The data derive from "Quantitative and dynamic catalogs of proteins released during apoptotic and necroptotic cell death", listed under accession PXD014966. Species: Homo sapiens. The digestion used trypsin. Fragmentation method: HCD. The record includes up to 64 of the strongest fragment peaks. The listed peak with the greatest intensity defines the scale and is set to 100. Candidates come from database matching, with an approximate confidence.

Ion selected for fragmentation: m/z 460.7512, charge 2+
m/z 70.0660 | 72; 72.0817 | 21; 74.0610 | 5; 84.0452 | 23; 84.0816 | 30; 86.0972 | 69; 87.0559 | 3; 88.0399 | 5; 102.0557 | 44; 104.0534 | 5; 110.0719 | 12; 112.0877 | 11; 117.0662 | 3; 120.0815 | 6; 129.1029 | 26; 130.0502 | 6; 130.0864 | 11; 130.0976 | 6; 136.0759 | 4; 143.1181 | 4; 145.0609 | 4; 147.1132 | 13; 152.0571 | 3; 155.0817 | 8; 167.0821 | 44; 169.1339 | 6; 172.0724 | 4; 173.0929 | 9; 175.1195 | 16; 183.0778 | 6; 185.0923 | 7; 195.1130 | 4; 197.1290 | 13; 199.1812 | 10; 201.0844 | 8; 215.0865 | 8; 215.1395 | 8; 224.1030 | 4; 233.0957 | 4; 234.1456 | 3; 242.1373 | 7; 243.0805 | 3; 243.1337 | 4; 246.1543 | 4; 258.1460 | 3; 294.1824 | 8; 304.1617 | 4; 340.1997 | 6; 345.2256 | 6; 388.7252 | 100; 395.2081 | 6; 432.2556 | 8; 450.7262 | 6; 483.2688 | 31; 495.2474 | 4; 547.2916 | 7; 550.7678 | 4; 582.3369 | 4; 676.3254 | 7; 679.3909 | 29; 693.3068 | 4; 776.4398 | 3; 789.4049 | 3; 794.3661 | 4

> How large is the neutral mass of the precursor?
919.488 Da. Working: subtract the proton mass 1.00728 from the m/z, then multiply by 2.

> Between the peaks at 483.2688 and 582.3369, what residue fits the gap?
Here the gap is 99.0681, a match for valine (V) with its residue mass of 99.0684.

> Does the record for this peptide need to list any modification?
No, there is none to report.

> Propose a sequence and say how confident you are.
1. GSPPVPGGPR [0.99]

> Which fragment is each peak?
70.07,imm. P
72.08,imm. V
112.09,imm. R-NH3
117.07,a2+
145.06,b2+
175.12,y1+
224.10,b3-H2O+
242.14,y5++
294.18,internal PPV
340.20,y7++
388.73,y8++
483.27,y5+
582.34,y6+
679.39,y7+
776.44,y8+

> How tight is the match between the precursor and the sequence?
Computed m/z 460.7511, giving +0.3 ppm error.

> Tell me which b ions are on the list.
b2.

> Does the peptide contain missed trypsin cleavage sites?
Zero.